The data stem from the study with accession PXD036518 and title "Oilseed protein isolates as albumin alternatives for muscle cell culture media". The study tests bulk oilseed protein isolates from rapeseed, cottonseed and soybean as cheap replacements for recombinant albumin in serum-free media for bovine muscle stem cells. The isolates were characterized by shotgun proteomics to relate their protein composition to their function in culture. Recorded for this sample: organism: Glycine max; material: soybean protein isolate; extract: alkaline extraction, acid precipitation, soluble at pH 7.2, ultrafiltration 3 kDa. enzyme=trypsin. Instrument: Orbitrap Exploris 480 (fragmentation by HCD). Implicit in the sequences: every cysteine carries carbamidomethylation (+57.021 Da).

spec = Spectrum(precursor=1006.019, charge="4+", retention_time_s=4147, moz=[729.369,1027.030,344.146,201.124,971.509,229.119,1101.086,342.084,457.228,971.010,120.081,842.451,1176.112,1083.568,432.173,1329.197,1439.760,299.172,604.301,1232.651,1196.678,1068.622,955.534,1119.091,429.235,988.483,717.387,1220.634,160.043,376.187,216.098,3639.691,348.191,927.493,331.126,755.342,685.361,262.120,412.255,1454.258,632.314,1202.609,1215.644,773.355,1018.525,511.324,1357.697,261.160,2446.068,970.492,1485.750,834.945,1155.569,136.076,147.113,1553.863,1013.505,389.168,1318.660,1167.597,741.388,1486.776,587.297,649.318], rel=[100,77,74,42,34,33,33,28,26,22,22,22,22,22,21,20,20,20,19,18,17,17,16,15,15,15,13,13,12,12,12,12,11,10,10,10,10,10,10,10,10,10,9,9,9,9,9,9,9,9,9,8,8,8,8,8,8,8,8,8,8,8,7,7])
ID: TNDTPMIGTLAGANSLLNALPEEVIQHT(fo)FNLKSQQAR
Est. probability: 25%
Lower-ranked matches: TNDTPMIGTLAGANSLLNALPEEVIQHTFNLK(fo)SQQAR - 10%; TNDTPMIGTLAGANSLLNALPEEVIQHTFNLKS(fo)QQAR - 5%
Too few site-determining ions to place the modification firmly.
Labelled peaks (first sequence): immonium F (120.081), b2 (216.098), LNA internal (299.172), b3 (331.126), LLNA internal (412.255), b4 (432.173), b7-H2O (755.342), b7 (773.355), y8-NH3 (927.493), y17-NH3++ (1018.525), y17++ (1027.030), y18++ (1083.568), y19++ (1119.091), y20-NH3++ (1167.597), y20++ (1176.112), y10-H2O (1202.609), y10 (1220.634), y21++ (1232.651), y11 (1357.697), y12 (1485.750)